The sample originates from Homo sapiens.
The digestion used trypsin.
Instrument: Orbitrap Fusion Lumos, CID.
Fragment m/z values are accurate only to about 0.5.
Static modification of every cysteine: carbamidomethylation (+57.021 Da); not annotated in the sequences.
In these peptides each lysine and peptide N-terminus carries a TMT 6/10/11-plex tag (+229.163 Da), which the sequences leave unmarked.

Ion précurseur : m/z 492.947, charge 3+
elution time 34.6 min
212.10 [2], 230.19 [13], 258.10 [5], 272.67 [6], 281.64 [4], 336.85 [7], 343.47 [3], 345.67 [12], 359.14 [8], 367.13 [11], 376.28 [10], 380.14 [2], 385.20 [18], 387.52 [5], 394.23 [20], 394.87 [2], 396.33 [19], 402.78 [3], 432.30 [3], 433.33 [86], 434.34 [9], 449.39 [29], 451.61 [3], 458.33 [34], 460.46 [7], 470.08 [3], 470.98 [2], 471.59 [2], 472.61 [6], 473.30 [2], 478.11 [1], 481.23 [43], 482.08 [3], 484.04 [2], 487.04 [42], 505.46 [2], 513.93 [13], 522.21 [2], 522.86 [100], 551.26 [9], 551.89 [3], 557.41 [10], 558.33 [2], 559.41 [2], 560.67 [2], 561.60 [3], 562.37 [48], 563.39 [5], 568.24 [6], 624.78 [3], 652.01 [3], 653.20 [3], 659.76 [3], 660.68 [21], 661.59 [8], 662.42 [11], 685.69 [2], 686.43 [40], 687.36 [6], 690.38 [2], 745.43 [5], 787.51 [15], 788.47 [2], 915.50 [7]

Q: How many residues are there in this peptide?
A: 9 amino acid residues.

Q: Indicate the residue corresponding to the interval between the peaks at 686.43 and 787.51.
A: Observed difference: 101.08. Matching residue: threonine (T). Residue mass: 101.05.

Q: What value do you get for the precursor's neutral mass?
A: It is 1475.819 Da, since (m/z − 1.00728) × 3 gives that value.

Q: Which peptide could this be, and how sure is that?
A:
1) EVVETQEGK (99%)

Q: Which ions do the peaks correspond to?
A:
- 376.28: y1
- 433.33: y2
- 562.37: y3
- 690.38: y4
- 345.67: y4^2
- 396.33: y5^2
- 359.14: b1
- 557.41: b3
- 686.43: b4
- 787.51: b5
- 394.23: b5^2
- 915.50: b6
- 522.86: b7^2
- 551.26: b8^2
- 385.20: b5-H2O^2
- 449.39: b6-H2O^2
- 513.93: b7-H2O^2
- 458.33: b2 or b6^2
- 487.04: precursor-H2O^3
- 434.34: y2 iso1
- 558.33: b3 iso1
- 563.39: y3 iso1
- 687.36: b4 iso1
- 788.47: b5 iso1